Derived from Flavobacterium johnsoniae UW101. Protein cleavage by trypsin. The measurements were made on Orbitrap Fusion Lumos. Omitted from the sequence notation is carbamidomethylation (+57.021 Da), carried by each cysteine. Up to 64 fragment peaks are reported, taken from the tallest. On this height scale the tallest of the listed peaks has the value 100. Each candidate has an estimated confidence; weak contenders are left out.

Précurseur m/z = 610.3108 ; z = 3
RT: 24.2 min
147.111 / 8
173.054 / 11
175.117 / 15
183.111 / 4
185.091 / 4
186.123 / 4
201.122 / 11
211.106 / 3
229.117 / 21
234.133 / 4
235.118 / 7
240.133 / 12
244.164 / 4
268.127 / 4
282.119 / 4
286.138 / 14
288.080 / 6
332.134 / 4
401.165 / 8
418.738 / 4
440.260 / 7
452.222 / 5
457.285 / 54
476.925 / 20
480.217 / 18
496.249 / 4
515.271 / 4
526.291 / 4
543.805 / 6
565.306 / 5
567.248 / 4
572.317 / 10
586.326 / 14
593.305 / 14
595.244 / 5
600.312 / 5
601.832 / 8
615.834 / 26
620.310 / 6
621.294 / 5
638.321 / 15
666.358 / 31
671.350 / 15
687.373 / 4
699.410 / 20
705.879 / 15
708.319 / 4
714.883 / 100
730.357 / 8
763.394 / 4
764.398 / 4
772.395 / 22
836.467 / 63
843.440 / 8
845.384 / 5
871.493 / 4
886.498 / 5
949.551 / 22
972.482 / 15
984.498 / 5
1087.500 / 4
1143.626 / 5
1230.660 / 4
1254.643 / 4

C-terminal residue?
Arginine [R].

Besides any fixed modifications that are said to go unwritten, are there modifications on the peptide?
No, none to report.

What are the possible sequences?
GDIDPTSGHIHLEPGKR [0.99]

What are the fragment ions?
714.883 → y(13) 2+
836.467 → y(7)
457.285 → y(4)
666.358 → y(12) 2+
615.834 → y(11) 2+
949.551 → y(8)
772.395 → y(14) 2+
229.117 → internal DI
699.410 → y(6)
480.217 → internal PTSGH
705.879 → y(13)-H2O 2+
175.117 → y(1)
586.326 → y(5)
286.138 → b(3)
201.122 → internal DI-CO
173.054 → b(2)
572.317 → y(10) 2+
401.165 → b(4)
440.260 → y(4)-NH3
543.805 → y(9) 2+
1143.626 → y(10)
268.127 → b(3)-H2O
763.394 → y(14)-H2O 2+
515.271 → y(14) 3+
1230.660 → y(11)
186.123 → internal GK
418.738 → y(7) 2+
282.119 → internal SGH